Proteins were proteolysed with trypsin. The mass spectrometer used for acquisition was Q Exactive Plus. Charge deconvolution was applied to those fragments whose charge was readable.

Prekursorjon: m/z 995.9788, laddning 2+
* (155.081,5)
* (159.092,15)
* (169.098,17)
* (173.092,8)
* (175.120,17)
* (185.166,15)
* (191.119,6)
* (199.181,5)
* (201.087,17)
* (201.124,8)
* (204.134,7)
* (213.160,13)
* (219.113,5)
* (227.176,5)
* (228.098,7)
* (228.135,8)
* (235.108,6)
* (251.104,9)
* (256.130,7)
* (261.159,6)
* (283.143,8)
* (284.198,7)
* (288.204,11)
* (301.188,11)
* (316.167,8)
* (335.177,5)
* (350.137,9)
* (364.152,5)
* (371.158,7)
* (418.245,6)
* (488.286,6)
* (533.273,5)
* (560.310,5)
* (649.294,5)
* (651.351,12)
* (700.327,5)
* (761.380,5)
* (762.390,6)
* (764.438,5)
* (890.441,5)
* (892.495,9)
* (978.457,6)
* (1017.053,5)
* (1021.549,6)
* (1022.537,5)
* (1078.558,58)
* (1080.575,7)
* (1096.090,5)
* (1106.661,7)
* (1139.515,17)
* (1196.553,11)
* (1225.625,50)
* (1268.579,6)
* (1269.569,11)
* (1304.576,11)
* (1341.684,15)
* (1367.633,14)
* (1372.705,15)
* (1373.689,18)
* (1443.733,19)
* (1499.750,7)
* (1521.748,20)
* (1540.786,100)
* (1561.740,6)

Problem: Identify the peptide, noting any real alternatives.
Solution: AEYSPAFFGEQLYAELR (prob. 99%)

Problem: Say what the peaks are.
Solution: 175.120 = y1 +R | 288.204 = y2 +L | 488.286 = y4 +AE | 651.351 = y5 +Y | 764.438 = y6 +L | 892.495 = y7 +Q | 1078.558 = y9 +GE | 1225.625 = y10 +F | 1372.705 = y11 +F | 1443.733 = y12 +A | 1540.786 = y13 +P | 201.087 = b2 +AE | 364.152 = b3 +Y | 762.390 = y13-NH3^2+ | 173.092 = a2 | 169.098 = int(PA) | 191.119 = int(AF-CO) | 219.113 = int(AF) | 235.108 = int(YA) | 251.104 = int(YS) | 256.130 = int(SPA) | 316.167 = int(PAF)

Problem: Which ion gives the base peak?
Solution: m/z 1540.786 corresponds to y13, i.e. the last 13 residues (PAFFGEQLYAELR), charge 1+.